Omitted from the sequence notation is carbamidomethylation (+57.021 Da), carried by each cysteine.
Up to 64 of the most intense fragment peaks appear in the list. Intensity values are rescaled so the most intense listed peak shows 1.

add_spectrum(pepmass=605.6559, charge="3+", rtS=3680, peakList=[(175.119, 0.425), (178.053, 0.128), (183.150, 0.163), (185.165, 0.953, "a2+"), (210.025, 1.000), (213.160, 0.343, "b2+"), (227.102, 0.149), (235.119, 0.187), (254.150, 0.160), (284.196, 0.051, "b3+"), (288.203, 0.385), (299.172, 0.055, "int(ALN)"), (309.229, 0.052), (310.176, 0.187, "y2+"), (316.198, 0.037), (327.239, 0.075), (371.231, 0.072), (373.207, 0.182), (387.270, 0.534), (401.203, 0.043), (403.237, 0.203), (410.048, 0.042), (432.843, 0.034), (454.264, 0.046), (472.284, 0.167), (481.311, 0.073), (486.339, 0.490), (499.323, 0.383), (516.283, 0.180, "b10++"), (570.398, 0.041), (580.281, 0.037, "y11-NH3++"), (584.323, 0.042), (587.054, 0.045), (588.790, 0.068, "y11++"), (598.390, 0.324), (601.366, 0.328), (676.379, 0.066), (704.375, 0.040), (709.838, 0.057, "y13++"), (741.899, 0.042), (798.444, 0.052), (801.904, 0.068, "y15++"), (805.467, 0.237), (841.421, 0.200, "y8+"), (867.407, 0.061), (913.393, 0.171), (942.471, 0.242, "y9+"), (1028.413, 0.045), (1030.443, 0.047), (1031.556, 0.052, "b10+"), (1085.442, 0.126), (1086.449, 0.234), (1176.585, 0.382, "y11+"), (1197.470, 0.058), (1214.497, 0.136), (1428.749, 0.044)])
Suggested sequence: LVALNQPHTGNFGGVYK (almost certain)
Mods: none
Theoretical neutral mass: 1813.9475 Da
Precursor error: -0.9 ppm
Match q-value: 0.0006
Protein's organism: Salmo salar
Precursor neutral mass: 1813.946 Da
Order not fixed by the main ion series: L1-V2, N5-Q6, P7-H8, N11-V15, Y16-K17

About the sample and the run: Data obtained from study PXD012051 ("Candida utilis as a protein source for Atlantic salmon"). The sample was taken from Salmo salar. Recorded for this sample: material: blood plasma. The protease used was trypsin. MS/MS acquired on Q Exactive.